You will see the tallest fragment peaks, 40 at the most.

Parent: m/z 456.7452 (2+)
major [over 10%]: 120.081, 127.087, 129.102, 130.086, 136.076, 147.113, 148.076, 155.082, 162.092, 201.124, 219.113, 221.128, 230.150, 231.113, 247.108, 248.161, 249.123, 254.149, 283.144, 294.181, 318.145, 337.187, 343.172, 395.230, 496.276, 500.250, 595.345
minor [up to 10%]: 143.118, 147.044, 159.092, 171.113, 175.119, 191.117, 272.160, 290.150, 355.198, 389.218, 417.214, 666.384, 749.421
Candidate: (+26)-YGAVTFTK (80%)
Fragment matches: 136.076 = immonium Y, 120.081 = immonium F, 318.145 = b3, 247.108 = b2, 147.113 = y1, 129.102 = y1-H2O, 130.086 = y1-NH3, 219.113 = a2, 248.161 = y2, 162.092 = a1, 496.276 = y4, 500.250 = b5-H2O, 395.230 = y3, 249.123 = internal TF, 254.149 = internal AVT-H2O, 595.345 = y5, 221.128 = internal TF-CO, 201.124 = internal VT, 231.113 = internal TF-H2O, 230.150 = y2-H2O, 417.214 = b4, 389.218 = a4, 143.118 = internal AV-CO, 171.113 = internal AV, 272.160 = internal AVT, 290.150 = a3, 666.384 = y6

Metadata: Digestion protease: trypsin. The measurements were made on Q Exactive.